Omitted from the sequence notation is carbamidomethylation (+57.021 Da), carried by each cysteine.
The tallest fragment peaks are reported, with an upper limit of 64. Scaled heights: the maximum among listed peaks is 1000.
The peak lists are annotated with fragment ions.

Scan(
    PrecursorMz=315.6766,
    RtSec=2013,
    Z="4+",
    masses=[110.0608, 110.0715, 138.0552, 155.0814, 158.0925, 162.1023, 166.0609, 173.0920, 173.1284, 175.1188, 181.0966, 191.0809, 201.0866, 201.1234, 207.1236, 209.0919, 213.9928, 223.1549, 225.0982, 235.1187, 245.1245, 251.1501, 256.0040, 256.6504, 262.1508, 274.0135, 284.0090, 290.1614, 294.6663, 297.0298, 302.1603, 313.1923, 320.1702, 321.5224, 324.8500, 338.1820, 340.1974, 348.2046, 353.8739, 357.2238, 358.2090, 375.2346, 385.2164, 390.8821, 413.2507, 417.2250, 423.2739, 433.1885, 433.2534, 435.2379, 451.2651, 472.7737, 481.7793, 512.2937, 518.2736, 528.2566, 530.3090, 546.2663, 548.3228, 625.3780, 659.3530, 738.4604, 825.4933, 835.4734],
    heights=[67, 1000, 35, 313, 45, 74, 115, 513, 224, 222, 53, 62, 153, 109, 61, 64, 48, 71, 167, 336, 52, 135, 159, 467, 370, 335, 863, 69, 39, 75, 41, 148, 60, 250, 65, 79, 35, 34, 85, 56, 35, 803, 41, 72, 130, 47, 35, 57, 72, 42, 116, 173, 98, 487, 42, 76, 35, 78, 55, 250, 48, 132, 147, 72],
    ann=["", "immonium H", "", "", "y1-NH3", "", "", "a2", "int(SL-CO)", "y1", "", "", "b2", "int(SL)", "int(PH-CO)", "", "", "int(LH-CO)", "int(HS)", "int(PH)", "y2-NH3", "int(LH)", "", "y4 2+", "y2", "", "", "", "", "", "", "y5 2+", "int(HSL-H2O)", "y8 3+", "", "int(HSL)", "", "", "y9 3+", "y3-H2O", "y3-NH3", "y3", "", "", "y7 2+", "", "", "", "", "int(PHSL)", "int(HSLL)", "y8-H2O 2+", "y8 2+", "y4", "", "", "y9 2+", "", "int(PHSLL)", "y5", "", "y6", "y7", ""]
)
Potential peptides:
* AEPHSLLHLSR (prob. 0.99)
Molecular formula: C55H90N18O16; Backbone bonds with an ion: 9 of 10; From protein: SPRY domain-containing SOCS box protein 2 (SPSB2, Q99619); Residues: 222-232; Organism: Homo sapiens; Neutral mass: 1258.677 Da

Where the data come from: The sample originates from Homo sapiens. Proteins were digested with trypsin. The method of fragmentation was HCD.